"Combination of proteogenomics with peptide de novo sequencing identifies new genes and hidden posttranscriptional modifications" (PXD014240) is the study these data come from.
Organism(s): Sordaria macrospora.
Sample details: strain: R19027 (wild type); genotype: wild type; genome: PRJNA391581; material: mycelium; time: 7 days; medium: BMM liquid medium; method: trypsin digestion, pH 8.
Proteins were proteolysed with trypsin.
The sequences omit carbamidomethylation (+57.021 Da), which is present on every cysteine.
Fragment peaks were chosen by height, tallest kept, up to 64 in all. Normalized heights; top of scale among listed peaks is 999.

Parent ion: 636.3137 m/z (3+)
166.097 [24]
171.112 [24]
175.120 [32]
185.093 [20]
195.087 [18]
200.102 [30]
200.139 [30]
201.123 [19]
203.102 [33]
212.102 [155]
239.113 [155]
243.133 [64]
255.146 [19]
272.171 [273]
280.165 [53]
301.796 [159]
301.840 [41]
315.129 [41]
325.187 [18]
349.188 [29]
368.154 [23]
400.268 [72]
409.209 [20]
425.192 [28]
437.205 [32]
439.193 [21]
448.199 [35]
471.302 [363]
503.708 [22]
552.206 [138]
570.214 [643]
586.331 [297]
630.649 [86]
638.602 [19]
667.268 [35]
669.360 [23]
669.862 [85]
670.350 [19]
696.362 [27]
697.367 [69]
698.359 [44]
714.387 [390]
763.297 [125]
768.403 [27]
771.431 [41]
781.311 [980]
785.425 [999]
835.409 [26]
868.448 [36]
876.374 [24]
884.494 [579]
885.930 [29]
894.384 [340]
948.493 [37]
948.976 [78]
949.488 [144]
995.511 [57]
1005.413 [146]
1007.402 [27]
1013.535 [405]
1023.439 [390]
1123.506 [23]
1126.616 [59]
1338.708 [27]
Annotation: 175.120 = y1 +R; 272.171 = y2 +P; 400.268 = y3 +K; 471.302 = y4 +A; 586.331 = y5 +D; 714.387 = y6 +Q; 785.425 = y7 +A; 884.494 = y8 +V; 1013.535 = y9 +E; 1126.616 = y10 +L; 669.360 = y12(2+) +PN; 239.113 = b2 +HT; 368.154 = b3 +E; 570.214 = b5 +SD; 667.268 = b6 +P; 781.311 = b7 +N; 894.384 = b8 +L; 1023.439 = b9 +E; 255.146 = y2-NH3; 697.367 = y6-NH3; 349.188 = y6-NH3(2+); 768.403 = y7-NH3; 552.206 = b5-H2O; 763.297 = b7-H2O; 876.374 = b8-H2O; 439.193 = b8-NH3(2+); 1005.413 = b9-H2O; 503.708 = b9-NH3(2+); 171.112 = internal-VA; 200.102 = internal-AQ; 200.139 = internal-AK; 212.102 = internal-PN; 243.133 = internal-LE; 315.129 = internal-AQD; 325.187 = internal-PNL
Likeliest peptide: HTESDPNLEVAQDAKPR
Assignment confidence: almost certain
PTMs: none
Elemental formula: C79H127N25O30
Mass error: +0.6 ppm
Explained intensity: 85%
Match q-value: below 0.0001
From protein: Kinase (SMACR_07786, A0A8S8ZLA3)
Position in protein: 764-780
Protein's organism: Sordaria macrospora
Observed mass: 1905.919 Da